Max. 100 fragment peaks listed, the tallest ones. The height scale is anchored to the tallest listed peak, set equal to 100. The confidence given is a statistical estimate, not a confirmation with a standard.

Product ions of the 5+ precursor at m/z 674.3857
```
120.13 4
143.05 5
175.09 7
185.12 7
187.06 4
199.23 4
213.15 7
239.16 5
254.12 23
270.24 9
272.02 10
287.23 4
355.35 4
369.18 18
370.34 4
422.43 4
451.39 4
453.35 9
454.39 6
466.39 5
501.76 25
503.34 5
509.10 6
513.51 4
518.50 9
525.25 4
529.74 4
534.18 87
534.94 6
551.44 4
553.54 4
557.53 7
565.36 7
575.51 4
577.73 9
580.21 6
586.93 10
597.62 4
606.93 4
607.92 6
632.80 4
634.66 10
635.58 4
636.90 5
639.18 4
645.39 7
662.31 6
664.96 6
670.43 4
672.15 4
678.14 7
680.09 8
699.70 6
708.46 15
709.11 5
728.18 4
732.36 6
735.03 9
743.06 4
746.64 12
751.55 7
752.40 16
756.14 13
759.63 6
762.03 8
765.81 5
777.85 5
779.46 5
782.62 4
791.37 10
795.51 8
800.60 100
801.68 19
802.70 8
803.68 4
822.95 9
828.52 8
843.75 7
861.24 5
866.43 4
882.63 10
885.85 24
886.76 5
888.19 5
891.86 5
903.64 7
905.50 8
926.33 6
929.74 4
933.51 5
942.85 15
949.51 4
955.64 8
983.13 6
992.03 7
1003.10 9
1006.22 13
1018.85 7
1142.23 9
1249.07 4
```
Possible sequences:
1. GTLLPRPGILPGDVVLGLPSSGVHSNGFSLVRR (confident)
PTMs: none
Molecular formula: C151H251N45O42
Backbone bonds with an ion: 8 of 32
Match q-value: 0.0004
Precursor neutral mass: 3366.892 Da
Order not fixed by the main ion series: G1-L3, L4-I9, L10-L16, L18-S20, S21-H24, S25-S29, L30-R32
Matched peaks:
* 120.13 = immonium F
* 175.09 = y1
* 254.12 = b3-H2O
* 272.02 = b3
* 453.35 = b9^2
* 518.50 = y9^2
* 586.93 = b12^2 or y10^2
* 708.46 = y13^2
* 828.52 = b17^2
* 885.85 = y17^2
* 905.50 = b9
* 942.85 = b29^3

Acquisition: Species: Methylorubrum extorquens PA1. The sample: strain: PA1; material: bacterial cells. Digestion of the proteins employed trypsin. Fragmentation: HCD; instrument: Orbitrap Fusion. Fragments were measured at unit resolution, so match them within 0.5 m/z.